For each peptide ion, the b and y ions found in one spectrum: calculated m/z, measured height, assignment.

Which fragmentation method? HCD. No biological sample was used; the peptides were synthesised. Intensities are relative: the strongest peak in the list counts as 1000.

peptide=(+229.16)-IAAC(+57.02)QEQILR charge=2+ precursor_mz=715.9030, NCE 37
(175.119, 1000) [y1]
(288.203, 157) [y2]
(343.254, 745) [b1]
(401.287, 118) [y3]
(414.291, 529) [b2]
(485.328, 647) [b3]
(529.346, 373) [y4]
(645.359, 490) [b4]
(658.388, 78) [y5]
(773.418, 353) [b5]
(786.447, 137) [y6]
(902.460, 510) [b6]
(946.477, 177) [y7]
(1017.515, 333) [y8]
(1030.519, 549) [b7]
(1088.552, 882) [y9]
(1143.603, 98) [b8]

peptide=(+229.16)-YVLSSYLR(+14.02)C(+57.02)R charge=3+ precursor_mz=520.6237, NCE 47
(175.119, 270) [y1]
(309.679, 20) [y4^2]
(335.150, 170) [y2]
(393.234, 1000) [b1]
(478.243, 20) [y7^2]
(492.302, 780) [b2]
(534.785, 40) [y8^2]
(584.319, 50) [y9^2]
(605.386, 230) [b3]
(692.418, 140) [b4]
(779.450, 80) [b5]
(942.513, 20) [b6]
(955.478, 20) [y7]

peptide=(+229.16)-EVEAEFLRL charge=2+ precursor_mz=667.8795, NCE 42
(132.102, 30) [y1]
(288.203, 150) [y2]
(359.213, 530) [b1]
(401.287, 50) [y3]
(458.281, 240) [b2]
(548.355, 220) [y4]
(587.324, 510) [b3]
(602.332, 70) [b8^2]
(658.361, 450) [b4]
(677.398, 30) [y5]
(748.435, 170) [y6]
(787.404, 1000) [b5]
(877.478, 80) [y7]
(934.472, 290) [b6]
(976.546, 160) [y8]